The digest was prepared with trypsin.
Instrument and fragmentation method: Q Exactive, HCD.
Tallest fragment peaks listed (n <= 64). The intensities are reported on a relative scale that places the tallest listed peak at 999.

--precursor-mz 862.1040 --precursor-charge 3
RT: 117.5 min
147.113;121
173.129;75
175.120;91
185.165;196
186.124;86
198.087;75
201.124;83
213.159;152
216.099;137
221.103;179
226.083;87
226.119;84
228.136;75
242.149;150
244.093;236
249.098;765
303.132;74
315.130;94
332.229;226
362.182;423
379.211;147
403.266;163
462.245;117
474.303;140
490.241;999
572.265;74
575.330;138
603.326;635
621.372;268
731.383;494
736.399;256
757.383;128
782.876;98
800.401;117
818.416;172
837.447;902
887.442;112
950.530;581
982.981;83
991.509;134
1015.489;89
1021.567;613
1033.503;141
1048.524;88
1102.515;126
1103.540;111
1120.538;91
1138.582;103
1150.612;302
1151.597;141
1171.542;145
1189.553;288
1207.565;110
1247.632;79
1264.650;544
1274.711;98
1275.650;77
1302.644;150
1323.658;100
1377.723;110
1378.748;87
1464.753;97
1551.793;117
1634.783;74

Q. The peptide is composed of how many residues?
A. A total of 24 residues.

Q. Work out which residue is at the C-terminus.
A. Lysine (K)

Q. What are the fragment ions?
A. 147.113 y(1) +K, 332.229 y(3) +GK, 403.266 y(4) +A, 474.303 y(5) +A, 621.372 y(6) +F, 736.399 y(7) +D, 837.447 y(8) +T, 950.530 y(9) +I, 1021.567 y(10) +A, 1150.612 y(11) +E, 1264.650 y(12) +N, 1551.793 y(15) +SSL, 249.098 b(2) +[Gln->pyro-Glu]-QH, 362.182 b(3) +L, 490.241 b(4) +Q, 603.326 b(5) +I, 731.383 b(6) +Q, 818.416 b(7) +S, 1033.503 b(9) +SQ, 1120.538 b(10) +S, 1207.565 b(11) +S, 1634.783 b(15), 1247.632 y(12)-NH3, 982.981 y(19)-NH3^2, 800.401 b(7)-H2O, 887.442 b(8)-H2O, 1015.489 b(9)-H2O, 1189.553 b(11)-H2O, 1302.644 b(12)-H2O, 221.103 a(2), 462.245 a(4), 575.330 a(5), 173.129 internal SL-CO, 186.124 internal GK, 198.087 internal QS-H2O, 201.124 internal SL, 216.099 internal QS, 226.083 internal NE-H2O, 228.136 internal LN, 242.149 internal LQ, 244.093 internal NE, 303.132 internal QSS, 315.130 internal NEA, 379.211 internal HLQ

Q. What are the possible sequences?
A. [Gln->pyro-Glu]-QHLQIQSSQSSLNEAITDFAAGKK
Chance of being right: 0.99
Next best: -

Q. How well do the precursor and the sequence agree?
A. We calculate m/z 862.1049, so the error is -1.1 ppm.

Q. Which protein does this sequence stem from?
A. Glycine N-acyltransferase-like protein (Glyatl1, B1H250), residues 99 to 122.

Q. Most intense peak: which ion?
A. The ion b(4) gives the peak at m/z 490.241; it corresponds to the first 4 residues (QHLQ), charge 1+.